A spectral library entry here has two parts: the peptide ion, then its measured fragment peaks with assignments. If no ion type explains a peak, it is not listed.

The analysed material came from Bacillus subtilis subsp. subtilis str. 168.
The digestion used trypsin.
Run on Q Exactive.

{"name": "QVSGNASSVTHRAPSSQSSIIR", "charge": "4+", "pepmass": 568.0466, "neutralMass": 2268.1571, "mz": [101.07, 110.07, 117.07, 145.06, 158.09, 172.07, 175.12, 200.14, 210.12, 211.11, 228.13, 259.10, 288.20, 298.14, 330.14, 468.22, 488.32, 539.26, 575.35, 711.88, 804.93, 892.47, 949.49, 1201.67, 1338.73, 1439.77, 1538.85, 1625.88, 1712.91, 1783.94, 1897.99, 2025.02, 2042.04], "intensity": [9, 8, 6, 9, 5, 7, 15, 35, 7, 12, 8, 19, 6, 5, 6, 8, 15, 4, 24, 7, 7, 12, 5, 16, 47, 100, 35, 73, 69, 24, 14, 24, 52], "label": ["a1", "immonium H", "internal SG-CO", "internal SG", "y1-NH3", "internal GN", "y1", "a2", "b2-H2O", "b2-NH3", "b2", "internal SGN", "y2", "b3-NH3", "internal SGNA", "b5-H2O", "y4", "b6-H2O", "y5", "y13-NH3²⁺", "y15-NH3²⁺", "y17²⁺", "y18²⁺", "y11", "y12", "y13", "y14", "y15", "y16", "y17", "y18", "y20-NH3", "y20"]}
Probability: 0.99

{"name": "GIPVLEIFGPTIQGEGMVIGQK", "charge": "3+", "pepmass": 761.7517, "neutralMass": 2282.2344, "mz": [101.07, 120.08, 129.10, 130.09, 143.12, 147.11, 171.11, 238.12, 256.13, 268.17, 310.21, 332.19, 367.24, 439.26, 445.28, 544.35, 552.34, 609.36, 732.41, 861.47, 918.48, 1028.53, 1029.52, 1046.56], "intensity": [16, 100, 58, 27, 57, 34, 28, 28, 31, 22, 19, 75, 25, 46, 34, 27, 40, 13, 52, 22, 98, 14, 42, 16], "label": ["immonium Q", "immonium F", "y1-H2O", "y1-NH3", "a2", "y1", "b2", "internal GPT-H2O", "internal GPT", "b3", "internal IPV", "y3", "b4", "internal PVLE", "y4", "y5", "internal PVLEI", "b6", "y7", "y8", "y9", "y10-H2O", "y10-NH3", "y10"]}
Probability: 0.98

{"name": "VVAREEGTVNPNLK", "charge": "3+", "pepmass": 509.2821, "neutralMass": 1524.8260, "mz": [129.10, 130.09, 147.11, 171.15, 199.14, 260.20, 374.24, 454.26, 471.29, 585.33, 824.42, 842.43], "intensity": [15, 6, 20, 100, 19, 10, 6, 11, 38, 22, 20, 17], "label": ["y1-H2O", "y1-NH3", "y1", "a2", "b2", "y2", "y3", "y4-NH3", "y4", "y5", "b8-H2O", "b8"]}
Probability: 0.99

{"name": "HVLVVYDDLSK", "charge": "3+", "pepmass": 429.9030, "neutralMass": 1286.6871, "mz": [110.07, 129.10, 130.09, 136.08, 147.11, 173.13, 201.12, 209.14, 213.16, 216.13, 231.06, 234.14, 237.13, 251.10, 279.10, 332.21, 347.23, 350.22, 394.12, 421.29, 449.29, 462.26, 577.28, 740.35], "intensity": [33, 12, 10, 100, 17, 4, 8, 22, 3, 3, 3, 27, 37, 4, 3, 28, 8, 40, 15, 7, 54, 8, 22, 21], "label": ["immonium H", "y1-H2O", "y1-NH3", "immonium Y", "y1", "internal LS-CO", "internal LS", "a2", "internal VL", "y2-H2O", "internal DD", "y2", "b2", "internal YD-CO", "internal YD", "b3-H2O", "y3", "b3", "internal YDD", "a4", "b4", "y4", "y5", "y6"]}
Probability: 0.99

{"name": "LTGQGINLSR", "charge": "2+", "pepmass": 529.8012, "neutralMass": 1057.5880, "mz": [101.07, 112.09, 158.09, 175.12, 187.14, 197.13, 215.14, 254.15, 262.15, 287.13, 375.24, 489.28, 602.36, 659.39, 769.43, 787.45, 827.44, 844.47, 945.51], "intensity": [10, 5, 4, 40, 51, 15, 33, 11, 14, 7, 6, 33, 13, 74, 12, 13, 11, 100, 30], "label": ["immonium Q", "immonium R-NH3", "y1-NH3", "y1", "a2", "b2-H2O", "b2", "b3-H2O", "y2", "internal TGQ", "y3", "y4", "y5", "y6", "y7-H2O", "y7", "y8-NH3", "y8", "y9"]}
Probability: 0.99

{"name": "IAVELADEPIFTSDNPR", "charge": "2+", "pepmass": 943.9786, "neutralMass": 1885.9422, "mz": [157.13, 171.11, 185.13, 229.12, 272.17, 284.20, 300.16, 386.22, 413.24, 588.27, 689.32, 836.39, 1046.52, 1175.55, 1290.59, 1343.60, 1361.64, 1474.70, 1603.74], "intensity": [9, 10, 32, 15, 12, 13, 12, 19, 29, 5, 5, 11, 100, 27, 48, 6, 36, 14, 7], "label": ["a2", "internal AV", "b2", "internal VE", "y2", "b3", "internal AVE", "y3", "b4", "y5", "y6", "y7", "y9", "y10", "y11", "y12-H2O", "y12", "y13", "y14"]}
Probability: 0.99